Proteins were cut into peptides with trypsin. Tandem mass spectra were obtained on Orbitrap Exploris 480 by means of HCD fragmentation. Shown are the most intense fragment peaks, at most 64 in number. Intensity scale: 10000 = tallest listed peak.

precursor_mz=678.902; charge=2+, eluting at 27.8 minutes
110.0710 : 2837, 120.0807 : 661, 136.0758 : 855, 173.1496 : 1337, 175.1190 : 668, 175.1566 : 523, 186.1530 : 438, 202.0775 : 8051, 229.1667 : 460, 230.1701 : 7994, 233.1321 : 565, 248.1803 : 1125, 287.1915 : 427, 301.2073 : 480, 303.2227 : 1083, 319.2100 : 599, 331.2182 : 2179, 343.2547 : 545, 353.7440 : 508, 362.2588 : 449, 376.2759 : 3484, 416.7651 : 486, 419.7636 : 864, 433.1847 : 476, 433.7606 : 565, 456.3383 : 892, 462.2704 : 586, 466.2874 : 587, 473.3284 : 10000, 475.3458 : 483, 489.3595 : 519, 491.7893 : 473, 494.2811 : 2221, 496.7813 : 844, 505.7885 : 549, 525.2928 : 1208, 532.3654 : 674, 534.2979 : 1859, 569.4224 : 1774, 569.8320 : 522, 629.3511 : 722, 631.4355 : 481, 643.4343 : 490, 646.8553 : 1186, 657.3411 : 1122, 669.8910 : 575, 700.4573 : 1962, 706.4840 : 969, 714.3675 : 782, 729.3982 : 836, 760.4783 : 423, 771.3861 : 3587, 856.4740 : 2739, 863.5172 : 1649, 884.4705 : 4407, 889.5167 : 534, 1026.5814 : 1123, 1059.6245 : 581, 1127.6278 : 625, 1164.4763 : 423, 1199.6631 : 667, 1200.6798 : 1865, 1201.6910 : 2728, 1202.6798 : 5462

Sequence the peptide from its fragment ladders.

The uncharged mass of the precursor at m/z 678.902 (2+) is 1355.789 Da.

Reading the y ions from the C-terminus, with water plus a proton (19.018) as the start:
y1 376.2759: +357.2581 = K(+229.16)
y2 473.3284: +97.0525 = P
y4 643.4343: +170.1059 = a mass that would fit A + V, or G + L/I
y5 700.4573: +57.0230 = G
y6 863.5172: +163.0599 = Y
y7 1026.5814: +163.0642 = Y
Final y -> MH+: 330.22 = T with the terminal +229.16

With a proton (1.007) as the starting point, the b ladder from the N-terminus reads:
b1 331.2182: +330.2109 = T with the terminal +229.16
b2 494.2811: +163.0629 = Y
b3 657.3411: +163.0600 = Y
b4 714.3675: +57.0264 = G
b5 771.3861: +57.0186 = G
b6 884.4705: +113.0844 = L/I
Last b -> MH+ - H2O (whole peptide): 454.32 = a mass that would fit K(+229.16) + P

The peptide comes out as [TMT6plex]-TYYGGIPK[TMT6plex], calculated mass 1355.785 Da. The masses do not tell L from I, so that choice is not read from the ladders.

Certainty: firm
What each peak is:
  376.2759 y1
  473.3284 y2
  643.4343 y4
  700.4573 y5
  863.5172 y6
  1026.5814 y7
  331.2182 b1
  494.2811 b2
  657.3411 b3
  714.3675 b4
  771.3861 b5
  884.4705 b6
  303.2227 a1
  466.2874 a2
  629.3511 a3
  856.4740 a6
  669.8910 prec-H2O++
  136.0758 Imm-Y
  230.1701 tag ion